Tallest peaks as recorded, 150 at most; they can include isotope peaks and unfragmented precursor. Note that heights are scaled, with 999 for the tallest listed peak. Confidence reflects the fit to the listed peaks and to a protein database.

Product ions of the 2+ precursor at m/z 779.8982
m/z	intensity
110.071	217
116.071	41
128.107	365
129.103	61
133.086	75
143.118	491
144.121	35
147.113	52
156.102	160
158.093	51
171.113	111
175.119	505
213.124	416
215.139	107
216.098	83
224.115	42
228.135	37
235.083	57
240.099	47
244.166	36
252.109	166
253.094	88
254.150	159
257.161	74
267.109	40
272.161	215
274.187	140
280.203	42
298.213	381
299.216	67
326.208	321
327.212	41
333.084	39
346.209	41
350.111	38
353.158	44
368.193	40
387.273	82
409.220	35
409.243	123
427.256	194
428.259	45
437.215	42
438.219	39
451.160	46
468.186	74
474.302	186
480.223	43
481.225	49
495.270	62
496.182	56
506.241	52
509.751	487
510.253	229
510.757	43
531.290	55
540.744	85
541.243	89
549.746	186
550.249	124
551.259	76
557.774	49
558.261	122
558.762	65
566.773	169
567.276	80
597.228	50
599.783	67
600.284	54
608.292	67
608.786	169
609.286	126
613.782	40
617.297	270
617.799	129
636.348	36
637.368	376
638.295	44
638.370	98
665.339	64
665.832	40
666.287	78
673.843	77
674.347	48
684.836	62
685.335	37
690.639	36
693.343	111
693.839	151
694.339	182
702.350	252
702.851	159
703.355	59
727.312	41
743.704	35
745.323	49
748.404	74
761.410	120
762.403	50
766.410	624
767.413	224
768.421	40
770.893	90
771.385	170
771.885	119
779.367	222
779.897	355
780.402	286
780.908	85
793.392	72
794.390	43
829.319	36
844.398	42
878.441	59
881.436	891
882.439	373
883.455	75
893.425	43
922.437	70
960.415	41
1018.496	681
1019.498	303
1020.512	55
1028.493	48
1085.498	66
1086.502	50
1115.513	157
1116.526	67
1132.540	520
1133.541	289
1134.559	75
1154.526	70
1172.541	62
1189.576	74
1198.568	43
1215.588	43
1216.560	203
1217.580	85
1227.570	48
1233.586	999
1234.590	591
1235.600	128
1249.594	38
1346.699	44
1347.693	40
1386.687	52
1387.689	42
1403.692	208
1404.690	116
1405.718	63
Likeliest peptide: (+42.01)-IGITNHDEYSLVR
Match confidence: 99%
Close rivals: none
Chemical formula: C68H107N19O23 | Share of listed intensity explained: 79% | Backbone bonds with an ion: 12 of 12 | Taxon: Homo sapiens | Measured neutral mass: 1557.782 Da | Stretches of unproven order: none
Fragment assignments:
- 110.071: imm(H)
- 128.107: a1
- 143.118: int(GI-CO)
- 144.121: int(GI-CO) iso1
- 156.102: b1
- 158.093: y1-NH3
- 171.113: int(GI)
- 175.119: y1
- 213.124: b2
- 215.139: int(IT)
- 216.098: int(TN)
- 224.115: int(NH-CO)
- 252.109: int(NH)
- 253.094: int(HD)
- 254.150: int(GIT-H2O)
- 257.161: y2-NH3
- 272.161: int(GIT)
- 274.187: y2
- 298.213: a3
- 299.216: a3 iso1
- 326.208: b3
- 327.212: b3 iso1
- 353.158: int(TNH)
- 387.273: y3
- 409.243: b4-H2O
- 427.256: b4
- 428.259: b4 iso1
- 468.186: int(TNHD)
- 474.302: y4
- 496.182: int(NHDE)
- 509.751: y8++
- 510.253: y8++ iso1
- 510.757: y8++ iso2
- 558.261: y9-NH3++
- 558.762: y9-NH3++ iso1
- 566.773: y9++
- 567.276: y9++ iso1
- 608.292: y10-H2O++
- 608.786: y10-NH3++
- 609.286: y10-NH3++ iso1
- 617.297: y10++
- 617.799: y10++ iso1
- 637.368: y5
- 638.370: y5 iso1
- 673.843: y11++
- 674.347: y11++ iso1
- 693.343: y12-H2O++
- 693.839: y12-NH3++
- 694.339: y12-NH3++ iso1
- 702.350: y12++
- 702.851: y12++ iso1
- 703.355: y12++ iso2
- 748.404: y6-H2O
- 766.410: y6
- 767.413: y6 iso1
- 768.421: y6 iso2
- 770.893: parent-H2O++
- 771.385: parent-NH3++
- 771.885: parent-NH3++ iso1
- 779.897: parent++
- 780.402: parent++ iso1
- 780.908: parent++ iso2
- 881.436: y7
- 882.439: y7 iso1
- 1018.496: y8
- 1019.498: y8 iso1
- 1085.498: b9
- 1086.502: b9 iso1
- 1115.513: y9-NH3
- 1132.540: y9
- 1133.541: y9 iso1
- 1216.560: y10-NH3
- 1233.586: y10
- 1234.590: y10 iso1
- 1235.600: y10 iso2
- 1403.692: y12
- 1404.690: y12 iso1

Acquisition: The specimen is from Homo sapiens. Sample conditions: clinical group: histologically normal; time: adult; material: platelets; extract: SDS-PAGE gel protein fractionation; method: gel fractionation, LTQ Orbitrap Elite; fraction: 01. The digest was prepared with trypsin. MS2 fragmentation method: HCD.